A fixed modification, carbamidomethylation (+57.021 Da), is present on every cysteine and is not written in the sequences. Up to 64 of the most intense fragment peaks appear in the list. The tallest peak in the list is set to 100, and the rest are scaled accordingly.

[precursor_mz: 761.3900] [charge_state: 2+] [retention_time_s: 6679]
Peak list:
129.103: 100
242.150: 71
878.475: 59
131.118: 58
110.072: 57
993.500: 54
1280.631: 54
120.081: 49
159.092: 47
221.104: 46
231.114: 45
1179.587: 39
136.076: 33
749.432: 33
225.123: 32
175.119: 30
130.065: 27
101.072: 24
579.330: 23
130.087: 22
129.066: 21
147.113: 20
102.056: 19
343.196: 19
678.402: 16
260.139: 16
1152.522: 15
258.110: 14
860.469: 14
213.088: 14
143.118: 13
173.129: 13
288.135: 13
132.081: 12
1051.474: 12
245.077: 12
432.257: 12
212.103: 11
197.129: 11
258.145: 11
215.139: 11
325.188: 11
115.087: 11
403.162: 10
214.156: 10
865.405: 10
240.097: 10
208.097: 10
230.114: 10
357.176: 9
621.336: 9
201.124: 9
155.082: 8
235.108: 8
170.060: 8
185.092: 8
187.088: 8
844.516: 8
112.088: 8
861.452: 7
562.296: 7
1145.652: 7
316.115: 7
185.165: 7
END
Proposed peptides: {"LQTWDEAVFREK": 0.99}
Elemental formula: C69H104N18O21; Theoretical neutral mass: 1520.7623 Da; Explained intensity: 60%; Backbone bonds with an ion: 9 of 11; Species: Homo sapiens; Neutral mass: 1520.765 Da
Annotation: 101.072 -> Imm-Q, 102.056 -> Imm-E, 112.088 -> Imm-R-17, 120.081 -> Imm-F, 129.103 -> y1-18, 130.087 -> y1-17, 147.113 -> y1, 159.092 -> Imm-W, 212.103 -> QT-18 internal, 214.156 -> a2, 225.123 -> b2-17, 230.114 -> QT internal, 242.150 -> b2, 245.077 -> DE internal, 258.145 -> y2-18, 260.139 -> TW-28 internal, 288.135 -> TW internal, 316.115 -> DEA internal, 325.188 -> b3-18, 343.196 -> b3, 403.162 -> TWD internal, 432.257 -> y3, 562.296 -> y4-17, 579.330 -> y4, 678.402 -> y5, 749.432 -> y6, 860.469 -> y7-18, 861.452 -> y7-17, 878.475 -> y7, 993.500 -> y8, 1179.587 -> y9, 1280.631 -> y10

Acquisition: Sample origin: Homo sapiens. Sample details: material: peripheral blood mononuclear cells; treatment: inflammatory stimulation; extract: cytoplasmic protein fraction; method: Q Exactive, shotgun LC-MS/MS. Proteolysis was carried out with trypsin. Fragmentation mode: HCD.